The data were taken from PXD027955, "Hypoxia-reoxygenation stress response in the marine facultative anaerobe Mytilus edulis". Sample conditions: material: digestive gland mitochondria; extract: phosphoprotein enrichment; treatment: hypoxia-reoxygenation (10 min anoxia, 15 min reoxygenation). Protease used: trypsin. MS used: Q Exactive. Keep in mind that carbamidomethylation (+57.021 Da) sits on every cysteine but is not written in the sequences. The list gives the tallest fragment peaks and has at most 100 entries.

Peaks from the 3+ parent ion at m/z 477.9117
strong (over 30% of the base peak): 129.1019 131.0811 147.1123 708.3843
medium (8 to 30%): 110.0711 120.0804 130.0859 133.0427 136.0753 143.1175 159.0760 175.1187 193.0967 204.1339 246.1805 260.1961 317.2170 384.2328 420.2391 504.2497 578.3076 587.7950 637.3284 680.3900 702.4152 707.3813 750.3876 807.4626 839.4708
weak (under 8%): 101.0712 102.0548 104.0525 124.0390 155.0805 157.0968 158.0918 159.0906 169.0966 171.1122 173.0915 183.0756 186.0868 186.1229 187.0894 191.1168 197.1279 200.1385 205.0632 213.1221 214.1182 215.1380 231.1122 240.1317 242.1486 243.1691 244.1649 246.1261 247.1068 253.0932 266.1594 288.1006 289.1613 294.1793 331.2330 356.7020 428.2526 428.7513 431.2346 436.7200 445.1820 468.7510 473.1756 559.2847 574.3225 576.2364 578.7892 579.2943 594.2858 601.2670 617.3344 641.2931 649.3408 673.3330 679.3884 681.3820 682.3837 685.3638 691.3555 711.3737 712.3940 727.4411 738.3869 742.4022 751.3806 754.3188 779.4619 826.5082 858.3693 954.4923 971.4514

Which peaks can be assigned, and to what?
mz,ion
147.1123,y1
204.1339,y2
317.2170,y3
574.3225,y5
702.4152,y6
839.4708,y7
420.2391,y7^2+
954.4923,y8
559.2847,y9^2+
587.7950,y10^2+
637.3284,y11^2+
159.0760,b2
129.1019,y1-H2O
130.0859,y1-NH3
186.1229,y2-H2O
428.2526,y4-NH3
468.7510,y8-H2O^2+
578.7892,y10-H2O^2+
240.1317,b3-H2O
131.0811,a2
473.1756,GYDH internal
101.0712,Q immonium
102.0548,E immonium
110.0711,H immonium
136.0753,Y immonium
579.2943,y10-H2O^2+ isotope

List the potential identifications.
SAVGYDHKEQLGK
Confidence: 99%